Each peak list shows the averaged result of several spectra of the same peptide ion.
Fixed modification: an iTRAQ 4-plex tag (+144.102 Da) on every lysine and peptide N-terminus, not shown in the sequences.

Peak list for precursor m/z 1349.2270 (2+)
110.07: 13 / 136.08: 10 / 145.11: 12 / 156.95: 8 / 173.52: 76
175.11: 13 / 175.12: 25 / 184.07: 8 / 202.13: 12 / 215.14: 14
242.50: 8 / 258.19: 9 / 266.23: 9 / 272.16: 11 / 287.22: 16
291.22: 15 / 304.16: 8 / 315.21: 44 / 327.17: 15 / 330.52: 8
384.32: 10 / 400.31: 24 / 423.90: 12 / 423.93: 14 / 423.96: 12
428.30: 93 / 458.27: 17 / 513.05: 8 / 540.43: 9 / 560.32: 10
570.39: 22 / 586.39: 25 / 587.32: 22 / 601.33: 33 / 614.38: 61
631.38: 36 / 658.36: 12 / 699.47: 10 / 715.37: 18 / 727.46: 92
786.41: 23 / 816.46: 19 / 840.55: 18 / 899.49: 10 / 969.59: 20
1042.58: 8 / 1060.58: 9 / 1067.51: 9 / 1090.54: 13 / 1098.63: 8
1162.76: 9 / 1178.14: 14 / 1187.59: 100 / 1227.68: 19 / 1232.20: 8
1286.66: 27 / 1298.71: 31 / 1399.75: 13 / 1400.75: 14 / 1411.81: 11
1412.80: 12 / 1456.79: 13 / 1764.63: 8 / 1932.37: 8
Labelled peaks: 175.12 [y(1)] | 304.16 [y(2)] | 631.38 [y(5)] | 1090.54 [y(10)] | 1187.59 [y(11)] | 1286.66 [y(12)] | 1399.75 [y(13)] | 202.13 [b(1)] | 315.21 [b(2)] | 428.30 [b(3)] | 614.38 [b(4)] | 727.46 [b(5)] | 840.55 [b(6)] | 969.59 [b(7)] | 1098.63 [b(8)] | 1227.68 [b(9)] | 1298.71 [b(10)] | 1411.81 [b(11)] | 287.22 [a(2)] | 400.31 [a(3)] | 586.39 [a(4)] | 699.47 [a(5)] | 215.14 [TL internal] | 145.11 [intact tag] | 1400.75 [y(13) 13C] | 1412.80 [b(11) 13C]
Putative peptide: GLLWLLEEEALVPGASEDTLLER, probability 99%
Chemical formula: C119[13C]3H197N28[15N]O39
Calculated monoisotopic mass: 2696.4394 Da
Share of listed intensity explained: 59%

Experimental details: Taxon: Plasmodium falciparum. Ion dissociation was performed by HCD.